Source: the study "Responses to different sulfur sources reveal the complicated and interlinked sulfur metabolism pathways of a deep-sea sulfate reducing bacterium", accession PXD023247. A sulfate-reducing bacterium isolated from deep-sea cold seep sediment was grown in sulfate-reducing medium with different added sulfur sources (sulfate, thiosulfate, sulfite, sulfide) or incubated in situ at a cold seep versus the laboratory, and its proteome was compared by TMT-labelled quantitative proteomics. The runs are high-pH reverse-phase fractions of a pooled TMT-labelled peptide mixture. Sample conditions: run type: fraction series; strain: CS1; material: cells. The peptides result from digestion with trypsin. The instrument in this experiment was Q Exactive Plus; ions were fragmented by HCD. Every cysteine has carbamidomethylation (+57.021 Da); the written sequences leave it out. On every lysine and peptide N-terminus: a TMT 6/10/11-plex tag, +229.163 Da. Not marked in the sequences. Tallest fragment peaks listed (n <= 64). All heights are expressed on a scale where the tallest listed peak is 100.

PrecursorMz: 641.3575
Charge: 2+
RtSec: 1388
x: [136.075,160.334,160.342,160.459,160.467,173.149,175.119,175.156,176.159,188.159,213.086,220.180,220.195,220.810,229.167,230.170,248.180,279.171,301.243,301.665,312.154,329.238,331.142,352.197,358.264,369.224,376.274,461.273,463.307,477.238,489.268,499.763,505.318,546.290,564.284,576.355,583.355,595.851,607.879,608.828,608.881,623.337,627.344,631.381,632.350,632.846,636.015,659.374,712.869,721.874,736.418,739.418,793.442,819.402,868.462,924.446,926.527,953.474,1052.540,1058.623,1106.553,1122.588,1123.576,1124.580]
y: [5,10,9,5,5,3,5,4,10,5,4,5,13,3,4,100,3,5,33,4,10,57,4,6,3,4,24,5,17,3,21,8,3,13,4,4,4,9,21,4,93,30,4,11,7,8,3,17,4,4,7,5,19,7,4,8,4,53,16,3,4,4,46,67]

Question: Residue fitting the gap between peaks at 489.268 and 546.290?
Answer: Gap of 57.022 observed, consistent with residue mass 57.021 for glycine (G).

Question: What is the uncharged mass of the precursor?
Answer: With 1.00728 as the proton mass, (m/z − 1.00728) × 2 = 1280.700 Da.

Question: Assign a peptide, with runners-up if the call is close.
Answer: VCGICSK, high, 99%

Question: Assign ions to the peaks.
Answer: 230.170 = intact tag; 301.243 = a1; 329.238 = b1; 331.142 = internal-CGI; 358.264 = y1-H2O; 376.274 = y1; 461.273 = a2; 463.307 = y2; 477.238 = y6²⁺; 489.268 = b2; 546.290 = b3; 623.337 = y3; 631.381 = a4; 632.350 = prec-H2O²⁺; 632.846 = prec-NH3²⁺; 659.374 = b4; 736.418 = y4; 793.442 = y5; 819.402 = b5; 953.474 = y6